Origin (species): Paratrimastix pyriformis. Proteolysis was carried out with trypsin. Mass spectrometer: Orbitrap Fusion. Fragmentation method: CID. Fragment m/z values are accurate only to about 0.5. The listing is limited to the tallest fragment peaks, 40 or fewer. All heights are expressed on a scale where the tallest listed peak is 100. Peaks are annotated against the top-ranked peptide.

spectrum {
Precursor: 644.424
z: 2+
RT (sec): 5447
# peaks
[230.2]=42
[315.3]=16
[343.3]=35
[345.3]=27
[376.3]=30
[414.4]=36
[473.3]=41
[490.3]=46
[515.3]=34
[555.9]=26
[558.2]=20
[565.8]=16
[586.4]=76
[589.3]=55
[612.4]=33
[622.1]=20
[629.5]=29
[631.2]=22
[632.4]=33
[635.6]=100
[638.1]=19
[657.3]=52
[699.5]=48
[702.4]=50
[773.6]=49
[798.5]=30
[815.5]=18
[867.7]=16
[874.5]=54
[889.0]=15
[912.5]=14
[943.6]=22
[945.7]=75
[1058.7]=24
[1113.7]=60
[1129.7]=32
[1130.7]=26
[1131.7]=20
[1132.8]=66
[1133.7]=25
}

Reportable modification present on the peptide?
Yes. To report: a TMT 6/10/11-plex tag on the N-terminus and a TMT 6/10/11-plex tag on K8.

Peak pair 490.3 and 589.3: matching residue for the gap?
Gap: 99.0 | Match: valine (V) | Residue mass: 99.1

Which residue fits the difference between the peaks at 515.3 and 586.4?
The match is alanine (A): gap 71.1, residue mass 71.0.

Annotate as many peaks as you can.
{"y1": 376.3, "y2": 490.3, "y3": 589.3, "y4": 702.4, "y5": 773.6, "y6": 874.5, "y7": 945.7, "b1": 343.3, "b2": 414.4, "b3": 515.3, "b4": 586.4, "b5": 699.5, "b6": 798.5, "b7": 912.5, "a1": 315.3, "y7++ or y2-NH3": 473.3, "prec-H2O++": 635.6}

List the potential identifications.
[+229.1629]-LATAIVNK[+229.1629] (high)